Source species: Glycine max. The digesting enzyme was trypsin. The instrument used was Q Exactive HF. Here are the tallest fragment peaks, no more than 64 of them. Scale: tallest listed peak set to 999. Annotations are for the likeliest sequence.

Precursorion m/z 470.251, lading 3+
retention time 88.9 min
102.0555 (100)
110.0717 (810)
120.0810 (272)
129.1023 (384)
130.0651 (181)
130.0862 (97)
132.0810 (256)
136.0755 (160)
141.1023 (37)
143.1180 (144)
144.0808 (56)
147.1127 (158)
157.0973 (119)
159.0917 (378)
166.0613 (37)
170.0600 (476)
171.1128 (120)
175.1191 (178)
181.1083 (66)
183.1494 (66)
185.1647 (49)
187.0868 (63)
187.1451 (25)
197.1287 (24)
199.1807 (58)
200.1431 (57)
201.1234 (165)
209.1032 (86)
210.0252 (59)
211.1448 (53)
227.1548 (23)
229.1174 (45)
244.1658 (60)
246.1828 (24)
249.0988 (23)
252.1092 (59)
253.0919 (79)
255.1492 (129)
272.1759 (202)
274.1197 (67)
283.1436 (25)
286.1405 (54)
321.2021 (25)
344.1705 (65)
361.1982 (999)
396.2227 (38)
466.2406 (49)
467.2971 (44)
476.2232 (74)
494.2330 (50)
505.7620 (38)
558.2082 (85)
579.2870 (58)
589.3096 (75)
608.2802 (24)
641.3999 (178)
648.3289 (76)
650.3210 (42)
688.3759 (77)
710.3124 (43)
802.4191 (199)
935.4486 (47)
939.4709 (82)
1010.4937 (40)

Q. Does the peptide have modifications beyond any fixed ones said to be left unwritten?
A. No.

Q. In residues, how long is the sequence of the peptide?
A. Number of residues: 12.

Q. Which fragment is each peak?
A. imm(E) = 102.0555, imm(H) = 110.0717, internal GV-28 = 129.1023, a2 = 143.1180, internal GV = 157.0973, imm(W) = 159.0917, b2 = 171.1128, y1 = 175.1191, internal AH-28 = 181.1083, internal VE-28 = 201.1234, internal AH = 209.1032, internal VE = 229.1174, internal HN = 252.1092, internal GVE = 286.1405, y2-17 = 344.1705, y2 = 361.1982, y3 = 476.2232, y8^2 = 505.7620, y4 = 589.3096, y11^2 = 648.3289, y5 = 688.3759, y6 = 802.4191, y7 = 939.4709

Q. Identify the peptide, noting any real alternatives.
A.
1. LGVEAHNVIDWR (99%)

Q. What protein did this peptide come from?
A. Acid phosphatase (LOC100778379, I1KGH7), residues 58 to 69.

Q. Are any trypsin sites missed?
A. None were missed.